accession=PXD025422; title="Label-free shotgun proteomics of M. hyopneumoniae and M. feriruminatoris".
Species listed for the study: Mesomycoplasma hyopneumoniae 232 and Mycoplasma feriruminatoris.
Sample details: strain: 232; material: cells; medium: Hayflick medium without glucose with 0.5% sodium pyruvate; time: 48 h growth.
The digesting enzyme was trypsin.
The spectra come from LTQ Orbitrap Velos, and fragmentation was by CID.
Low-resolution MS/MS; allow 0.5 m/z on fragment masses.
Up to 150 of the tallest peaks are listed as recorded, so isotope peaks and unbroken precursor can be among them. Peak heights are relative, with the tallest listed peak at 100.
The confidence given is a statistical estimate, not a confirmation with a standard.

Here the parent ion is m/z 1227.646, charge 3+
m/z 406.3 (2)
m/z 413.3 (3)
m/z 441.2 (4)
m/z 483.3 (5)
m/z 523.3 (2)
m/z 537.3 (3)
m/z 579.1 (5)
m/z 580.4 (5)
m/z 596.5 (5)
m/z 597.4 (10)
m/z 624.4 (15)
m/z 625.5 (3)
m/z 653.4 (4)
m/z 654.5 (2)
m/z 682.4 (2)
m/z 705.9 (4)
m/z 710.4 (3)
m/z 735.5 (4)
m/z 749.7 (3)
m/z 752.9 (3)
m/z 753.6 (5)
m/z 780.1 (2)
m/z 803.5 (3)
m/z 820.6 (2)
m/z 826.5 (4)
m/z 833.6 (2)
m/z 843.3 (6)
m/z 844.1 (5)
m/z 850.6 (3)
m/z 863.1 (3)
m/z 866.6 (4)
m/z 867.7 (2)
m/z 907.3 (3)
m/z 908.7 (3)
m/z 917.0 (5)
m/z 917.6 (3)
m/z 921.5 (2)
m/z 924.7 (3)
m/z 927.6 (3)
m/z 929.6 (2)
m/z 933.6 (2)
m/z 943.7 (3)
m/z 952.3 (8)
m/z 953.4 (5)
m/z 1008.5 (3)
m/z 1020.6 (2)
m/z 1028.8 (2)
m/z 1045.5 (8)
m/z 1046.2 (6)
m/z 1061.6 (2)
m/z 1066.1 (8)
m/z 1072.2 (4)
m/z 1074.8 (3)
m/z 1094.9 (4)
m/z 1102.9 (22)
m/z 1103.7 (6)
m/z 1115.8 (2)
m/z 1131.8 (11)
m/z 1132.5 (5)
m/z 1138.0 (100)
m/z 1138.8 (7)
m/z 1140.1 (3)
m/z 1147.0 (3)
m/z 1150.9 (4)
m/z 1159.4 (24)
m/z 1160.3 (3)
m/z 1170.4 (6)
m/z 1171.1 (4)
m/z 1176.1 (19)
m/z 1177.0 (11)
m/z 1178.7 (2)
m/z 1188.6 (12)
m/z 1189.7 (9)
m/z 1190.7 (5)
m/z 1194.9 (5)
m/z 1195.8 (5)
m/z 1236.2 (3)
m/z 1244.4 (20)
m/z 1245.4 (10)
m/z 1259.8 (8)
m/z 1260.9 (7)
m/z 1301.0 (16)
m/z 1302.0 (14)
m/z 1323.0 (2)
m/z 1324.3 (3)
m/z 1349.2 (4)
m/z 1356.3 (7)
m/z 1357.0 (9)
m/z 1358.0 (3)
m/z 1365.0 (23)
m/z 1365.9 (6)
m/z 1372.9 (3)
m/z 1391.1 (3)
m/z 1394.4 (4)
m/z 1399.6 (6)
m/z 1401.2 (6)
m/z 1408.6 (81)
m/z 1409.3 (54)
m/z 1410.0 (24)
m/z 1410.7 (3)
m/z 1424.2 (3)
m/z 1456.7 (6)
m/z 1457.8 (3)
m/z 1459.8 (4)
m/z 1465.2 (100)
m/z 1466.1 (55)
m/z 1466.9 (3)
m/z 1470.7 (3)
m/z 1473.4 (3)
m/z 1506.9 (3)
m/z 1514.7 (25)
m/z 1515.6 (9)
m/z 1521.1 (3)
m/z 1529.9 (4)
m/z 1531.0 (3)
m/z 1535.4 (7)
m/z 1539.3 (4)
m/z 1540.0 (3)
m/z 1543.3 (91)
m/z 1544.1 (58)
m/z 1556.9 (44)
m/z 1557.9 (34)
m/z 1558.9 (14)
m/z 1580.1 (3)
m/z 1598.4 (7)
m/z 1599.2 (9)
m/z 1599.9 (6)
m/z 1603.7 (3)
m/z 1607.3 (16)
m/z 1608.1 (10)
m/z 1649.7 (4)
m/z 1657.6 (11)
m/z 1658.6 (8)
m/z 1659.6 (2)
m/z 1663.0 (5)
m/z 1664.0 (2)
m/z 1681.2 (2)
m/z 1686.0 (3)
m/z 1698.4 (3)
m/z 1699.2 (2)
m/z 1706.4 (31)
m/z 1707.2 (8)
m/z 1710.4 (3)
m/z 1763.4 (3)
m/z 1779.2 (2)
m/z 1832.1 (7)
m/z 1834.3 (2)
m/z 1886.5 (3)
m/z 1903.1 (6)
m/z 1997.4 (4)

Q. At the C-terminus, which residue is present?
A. Lysine, i.e. K.

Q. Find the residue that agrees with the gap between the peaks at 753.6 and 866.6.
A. The observed gap, 113.0, agrees with the residue mass of leucine or isoleucine (L/I), 113.1.

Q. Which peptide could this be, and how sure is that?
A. GVNPTQGVISQLGLIDSVAFKPSIANFTSDYQSVK, probability 99%

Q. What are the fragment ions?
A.
  597.4 b6
  624.4 y5
  625.5 y5 isotope
  753.6 b8
  826.5 y7
  866.6 b9
  867.7 b9 isotope
  927.6 y8
  952.3 y17 2+
  1102.9 y20 2+ or b22-H2O 2+
  1131.8 y32-H2O 3+
  1138.0 y32 3+
  1159.4 y21 2+
  1176.1 y33 3+
  1188.6 y10
  1189.7 y10 isotope
  1244.4 y23 2+
  1259.8 y11
  1260.9 y11 isotope
  1301.0 y24 2+
  1365.0 y25 2+ or b14
  1408.6 y26 2+
  1465.2 y27 2+
  1514.7 y28 2+
  1543.3 y29 2+
  1556.9 y14
  1557.9 y14 isotope
  1607.3 y30 2+
  1657.6 y31 2+
  1903.1 y17

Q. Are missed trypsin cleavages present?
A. None present.